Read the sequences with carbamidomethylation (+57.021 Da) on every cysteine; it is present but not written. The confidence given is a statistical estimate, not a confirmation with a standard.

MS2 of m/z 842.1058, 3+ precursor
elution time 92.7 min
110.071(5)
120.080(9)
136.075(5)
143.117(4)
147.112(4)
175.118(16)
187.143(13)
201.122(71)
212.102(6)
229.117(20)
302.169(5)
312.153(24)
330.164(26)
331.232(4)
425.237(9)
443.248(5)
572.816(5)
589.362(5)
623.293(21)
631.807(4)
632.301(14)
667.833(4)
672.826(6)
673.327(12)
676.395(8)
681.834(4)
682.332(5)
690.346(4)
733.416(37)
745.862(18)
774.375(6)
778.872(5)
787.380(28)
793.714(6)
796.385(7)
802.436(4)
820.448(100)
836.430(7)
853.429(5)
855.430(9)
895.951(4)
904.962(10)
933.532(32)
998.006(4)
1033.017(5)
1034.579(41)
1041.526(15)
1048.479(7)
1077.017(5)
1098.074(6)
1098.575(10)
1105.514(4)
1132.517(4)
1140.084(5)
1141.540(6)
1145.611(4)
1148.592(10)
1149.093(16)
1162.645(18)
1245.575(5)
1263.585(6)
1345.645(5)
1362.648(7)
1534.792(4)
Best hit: DITLSSVHHDGTVQTISGSSTILR (confident)
Mods: none
Theoretical neutral mass: 2523.2929 Da
Error: +1.1 ppm
Explained intensity: 84%
Bond coverage: 17 of 23
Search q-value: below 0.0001
Measured neutral mass: 2523.296 Da
Stretches of unproven order: D1-I2, S6-V7, G11-T12, S20-L23
Ions assigned:
mz,ion
175.12,y1
589.36,y5
676.40,y6
733.42,y7
820.45,y8
933.53,y9
1034.58,y10
1162.65,y11
1534.79,y15
836.43,y16^2
904.96,y17^2
998.01,y19^2
1041.53,y20^2
1098.07,y21^2
1148.59,y22^2
229.12,b2
330.16,b3
443.25,b4
853.43,b8
1105.51,b10
1263.59,b12
632.30,b12^2
1362.65,b13
681.83,b13^2
745.86,b14^2
796.39,b15^2
802.44,y8-18
1145.61,y11-17
572.82,y11-18^2
895.95,y17-18^2
1033.02,y20-17^2
1140.08,y22-17^2
312.15,b3-18
425.24,b4-18
1245.58,b12-18
623.29,b12-18^2
672.83,b13-18^2
787.38,b15-18^2
201.12,a2
302.17,a3
110.07,immonium H
682.33,b13^2 M+1
1098.58,y21^2 M+1
1149.09,y22^2 M+1

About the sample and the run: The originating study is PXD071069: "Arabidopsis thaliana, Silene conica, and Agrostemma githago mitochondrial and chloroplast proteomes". Conditions of this sample: organism: Arabidopsis thaliana; strain: Col-0; material: purified chloroplasts from rosette leaves; time: about 9 weeks after sowing; medium: potting mix, short day (10 h light); extract: PreOmics iST lysis, S-trap tryptic digest. Enzymatic digestion was performed using trypsin. Tandem mass spectra were obtained on Q Exactive HF by means of HCD fragmentation.